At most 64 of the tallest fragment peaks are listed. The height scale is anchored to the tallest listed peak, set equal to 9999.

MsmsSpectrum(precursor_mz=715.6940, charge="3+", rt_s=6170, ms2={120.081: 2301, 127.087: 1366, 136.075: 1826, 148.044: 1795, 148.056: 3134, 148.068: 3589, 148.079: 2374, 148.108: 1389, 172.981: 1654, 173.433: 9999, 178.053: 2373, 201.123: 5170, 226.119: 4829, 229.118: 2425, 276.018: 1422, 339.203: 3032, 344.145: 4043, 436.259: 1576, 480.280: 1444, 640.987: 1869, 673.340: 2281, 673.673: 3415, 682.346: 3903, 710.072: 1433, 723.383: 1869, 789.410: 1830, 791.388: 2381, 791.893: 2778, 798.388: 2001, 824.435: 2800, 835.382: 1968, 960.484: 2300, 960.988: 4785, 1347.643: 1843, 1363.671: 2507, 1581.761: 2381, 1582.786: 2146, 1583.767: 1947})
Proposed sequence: AGPPQIPHTC[Carbamidomethyl]YVTGWGYIK
Match probability: 0.90
Other contenders: -
PTMs: carbamidomethylation on C10 | Molecular formula: C100H145N25O26S | Calculated monoisotopic mass: 2144.0513 Da | Explained intensity: 33% | Bonds covered: 6 of 18 | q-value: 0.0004 | From protein: Acrosin (Acr, P23578) | Residues: 169-187 | Protein's organism: Mus musculus | Neutral mass: 2144.060 Da
Peak identities: 480.28 [y(4)], 723.38 [y(6)], 824.44 [y(7)], 1347.64 [y(11)], 1581.76 [y(13)], 791.39 [y(13) 2+], 960.48 [y(16) 2+], 226.12 [b(3)], 339.20 [PQI internal], 436.26 [PPQI internal], 136.08 [immonium Y], 791.89 [y(13) 2+ iso1], 960.99 [y(16) 2+ iso1]

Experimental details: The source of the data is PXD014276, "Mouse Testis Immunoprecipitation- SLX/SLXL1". The sample derives from Mus musculus. The peptides result from digestion with trypsin. The data were collected using HCD fragmentation.